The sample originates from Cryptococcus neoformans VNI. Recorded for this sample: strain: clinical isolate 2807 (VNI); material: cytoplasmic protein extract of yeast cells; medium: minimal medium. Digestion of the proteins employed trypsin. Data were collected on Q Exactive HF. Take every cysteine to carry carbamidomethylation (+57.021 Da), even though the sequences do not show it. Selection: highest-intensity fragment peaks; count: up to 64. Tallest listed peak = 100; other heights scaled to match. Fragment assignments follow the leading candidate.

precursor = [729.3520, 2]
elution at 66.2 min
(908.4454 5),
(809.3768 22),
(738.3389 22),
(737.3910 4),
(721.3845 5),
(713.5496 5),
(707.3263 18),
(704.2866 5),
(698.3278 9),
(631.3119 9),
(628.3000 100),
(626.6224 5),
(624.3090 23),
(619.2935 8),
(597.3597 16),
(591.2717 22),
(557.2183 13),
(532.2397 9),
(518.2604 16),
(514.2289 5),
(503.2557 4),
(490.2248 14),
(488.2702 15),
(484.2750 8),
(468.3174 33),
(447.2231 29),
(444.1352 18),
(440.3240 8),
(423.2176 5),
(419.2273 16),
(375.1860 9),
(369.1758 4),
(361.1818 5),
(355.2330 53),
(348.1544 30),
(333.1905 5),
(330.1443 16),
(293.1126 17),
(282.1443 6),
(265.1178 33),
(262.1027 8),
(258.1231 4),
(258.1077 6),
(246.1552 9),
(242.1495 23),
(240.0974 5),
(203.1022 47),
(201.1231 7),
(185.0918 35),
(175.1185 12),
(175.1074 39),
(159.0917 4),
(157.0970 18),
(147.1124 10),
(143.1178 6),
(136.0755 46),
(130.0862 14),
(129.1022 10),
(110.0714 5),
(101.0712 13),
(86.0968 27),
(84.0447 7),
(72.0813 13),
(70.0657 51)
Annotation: 175.1185 -> y1, 361.1818 -> y3, 490.2248 -> y4, 591.2717 -> y5, 738.3389 -> y6, 809.3768 -> y7, 908.4454 -> y8, 628.3000 -> y11(2+), 203.1022 -> b2, 619.2935 -> y11-H2O(2+), 185.0918 -> b2-H2O, 282.1443 -> b3-H2O, 369.1758 -> b4-H2O, 532.2397 -> b5-H2O, 631.3119 -> b6-H2O, 175.1074 -> a2, 330.1443 -> int(PSY-H2O), 348.1544 -> int(PSY), 419.2273 -> int(VAFT), 447.2231 -> int(PSYV), 518.2604 -> int(PSYVA), 70.0657 -> Imm-P, 72.0813 -> Imm-V, 84.0447 -> Imm-E-H2O, 136.0755 -> Imm-Y
ID: TTPSYVAFTEGER
Confidence: very high
Monoisotopic mass: 1456.6834 Da; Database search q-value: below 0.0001; Organism: Cryptococcus neoformans; Precursor neutral mass: 1456.689 Da